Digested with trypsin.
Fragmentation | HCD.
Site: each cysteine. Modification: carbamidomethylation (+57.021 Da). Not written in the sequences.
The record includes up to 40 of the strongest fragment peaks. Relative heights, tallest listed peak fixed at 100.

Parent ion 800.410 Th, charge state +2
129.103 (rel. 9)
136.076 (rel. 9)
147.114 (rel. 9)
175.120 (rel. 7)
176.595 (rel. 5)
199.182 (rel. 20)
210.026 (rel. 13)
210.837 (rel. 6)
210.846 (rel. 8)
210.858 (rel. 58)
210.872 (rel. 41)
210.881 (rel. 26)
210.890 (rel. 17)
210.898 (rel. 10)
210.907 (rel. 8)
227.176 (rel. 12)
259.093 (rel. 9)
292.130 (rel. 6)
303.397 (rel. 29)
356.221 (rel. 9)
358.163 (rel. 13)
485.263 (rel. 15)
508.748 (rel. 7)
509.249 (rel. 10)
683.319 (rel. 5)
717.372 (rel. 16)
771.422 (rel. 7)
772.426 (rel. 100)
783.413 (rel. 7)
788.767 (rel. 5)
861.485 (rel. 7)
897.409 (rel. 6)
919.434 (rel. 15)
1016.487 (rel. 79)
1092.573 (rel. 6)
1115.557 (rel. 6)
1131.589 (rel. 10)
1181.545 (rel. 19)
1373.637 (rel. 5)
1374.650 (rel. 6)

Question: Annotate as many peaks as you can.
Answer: 175.120 -> y(1)+, 919.434 -> y(7)+, 1016.487 -> y(8)+, 508.748 -> y(8)++, 1115.557 -> y(9)+, 1373.637 -> y(11)+, 227.176 -> b(2)+, 356.221 -> b(3)+, 485.263 -> b(4)+, 199.182 -> a(2)+, 358.163 -> internal EEV, 1374.650 -> y(11)+ isotope

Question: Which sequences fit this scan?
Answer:
1. LIEEVPPKECTER (prob. 99%)

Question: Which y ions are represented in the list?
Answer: y1, y7, y8, y9 and y11.